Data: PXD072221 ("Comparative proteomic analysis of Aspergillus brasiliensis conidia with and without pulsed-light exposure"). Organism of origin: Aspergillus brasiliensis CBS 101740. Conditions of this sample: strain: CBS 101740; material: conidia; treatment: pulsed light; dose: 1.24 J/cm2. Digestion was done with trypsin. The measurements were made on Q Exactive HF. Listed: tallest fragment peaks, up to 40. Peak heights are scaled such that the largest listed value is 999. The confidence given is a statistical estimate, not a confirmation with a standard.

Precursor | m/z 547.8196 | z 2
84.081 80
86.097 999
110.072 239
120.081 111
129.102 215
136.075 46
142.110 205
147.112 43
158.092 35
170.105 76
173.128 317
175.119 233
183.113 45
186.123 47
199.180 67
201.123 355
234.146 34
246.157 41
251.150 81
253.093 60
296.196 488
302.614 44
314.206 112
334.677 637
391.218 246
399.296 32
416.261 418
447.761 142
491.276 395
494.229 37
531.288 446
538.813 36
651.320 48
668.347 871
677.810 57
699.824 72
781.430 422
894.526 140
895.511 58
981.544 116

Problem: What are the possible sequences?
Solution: ISLIHDGLAR (99%)

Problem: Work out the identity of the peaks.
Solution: immonium L/I = 86.097; immonium H = 110.072; y1-NH3 = 158.092; a2 = 173.128; y1 = 175.119; b2-H2O = 183.113; b2 = 201.123; y2 = 246.157; internal IH = 251.150; internal HD = 253.093; b3-H2O = 296.196; b3 = 314.206; y6²⁺ = 334.677; y7²⁺ = 391.218; y4 = 416.261; y8²⁺ = 447.761; y9²⁺ = 491.276; y5 = 531.288; parent-H2O²⁺ = 538.813; y6-NH3 = 651.320; y6 = 668.347; y7 = 781.430; y9 = 981.544